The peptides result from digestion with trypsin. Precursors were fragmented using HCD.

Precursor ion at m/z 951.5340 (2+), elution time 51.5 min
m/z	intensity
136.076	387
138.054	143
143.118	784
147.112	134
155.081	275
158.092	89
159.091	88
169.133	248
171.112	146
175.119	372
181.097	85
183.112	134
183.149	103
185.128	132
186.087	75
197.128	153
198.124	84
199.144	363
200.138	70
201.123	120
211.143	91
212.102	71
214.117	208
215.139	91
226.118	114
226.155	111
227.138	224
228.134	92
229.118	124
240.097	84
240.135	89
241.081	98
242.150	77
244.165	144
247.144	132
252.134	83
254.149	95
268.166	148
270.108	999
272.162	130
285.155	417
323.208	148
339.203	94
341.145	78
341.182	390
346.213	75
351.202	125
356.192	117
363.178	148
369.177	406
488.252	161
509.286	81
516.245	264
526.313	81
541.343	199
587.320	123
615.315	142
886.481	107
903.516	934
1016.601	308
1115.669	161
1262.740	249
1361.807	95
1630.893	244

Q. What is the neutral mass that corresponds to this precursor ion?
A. M = (m/z − 1.00728) × 2 = 1901.053 Da.

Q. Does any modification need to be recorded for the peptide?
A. Yes, this peptide carries carbamidomethylation on the N-terminus.

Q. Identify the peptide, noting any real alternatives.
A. {"(cam)-LTPGDVFVIPAGHPVAVR": "strong, 85%"}

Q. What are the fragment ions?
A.
143.12,a1
158.09,y1-NH3
171.11,b1
175.12,y1
226.12,int PAG
244.17,a2
254.15,b2-H2O
268.17,int PVA
270.11,int PGD
272.16,b2
339.20,int IPAG
346.21,int VFV
351.20,b3-H2O
363.18,int PAGH
369.18,int PGDV
516.25,int PGDVF
541.34,y5
615.32,int PGDVFV
886.48,b8
903.52,y9
1016.60,y10
1115.67,y11
1262.74,y12
1361.81,y13
1630.89,y16

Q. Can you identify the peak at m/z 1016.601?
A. m/z 1016.601 is labelled y10, which refers to the last 10 residues (IPAGHPVAVR), charge 1+.